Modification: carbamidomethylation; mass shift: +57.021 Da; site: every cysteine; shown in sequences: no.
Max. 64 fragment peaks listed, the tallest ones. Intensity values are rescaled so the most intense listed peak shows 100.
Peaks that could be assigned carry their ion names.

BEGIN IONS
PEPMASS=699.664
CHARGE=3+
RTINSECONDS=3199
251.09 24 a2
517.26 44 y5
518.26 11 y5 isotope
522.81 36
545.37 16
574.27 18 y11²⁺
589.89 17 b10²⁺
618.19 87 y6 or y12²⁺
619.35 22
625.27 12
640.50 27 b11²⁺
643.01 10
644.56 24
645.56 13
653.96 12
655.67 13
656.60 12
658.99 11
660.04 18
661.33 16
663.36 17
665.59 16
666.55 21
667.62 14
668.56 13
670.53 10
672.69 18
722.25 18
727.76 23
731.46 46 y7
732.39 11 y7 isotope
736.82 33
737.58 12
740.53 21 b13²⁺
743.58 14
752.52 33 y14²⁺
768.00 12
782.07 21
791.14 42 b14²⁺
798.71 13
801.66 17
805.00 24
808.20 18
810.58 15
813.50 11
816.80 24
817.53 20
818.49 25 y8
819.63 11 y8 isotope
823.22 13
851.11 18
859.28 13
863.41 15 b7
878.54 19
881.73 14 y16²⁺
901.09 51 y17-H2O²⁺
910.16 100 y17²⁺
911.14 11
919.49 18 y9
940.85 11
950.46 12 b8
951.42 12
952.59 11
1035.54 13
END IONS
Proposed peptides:
1. DYGEELRSPMTSLTPGESK (99%)
Chemical formula: C88H141N23O34S; Explained intensity: 46%; Bonds covered: 10 of 18

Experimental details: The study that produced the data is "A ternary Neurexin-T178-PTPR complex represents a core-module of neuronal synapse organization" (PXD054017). The study covers Mus musculus and Rattus norvegicus. Sample details: material: brain membrane fraction; treatment: affinity purification with anti-NRX1-3; method: Orbitrap Elite, CID top10. Protease: trypsin. Fragmented using CID. Fragments were measured at unit resolution, so match them within 0.5 m/z.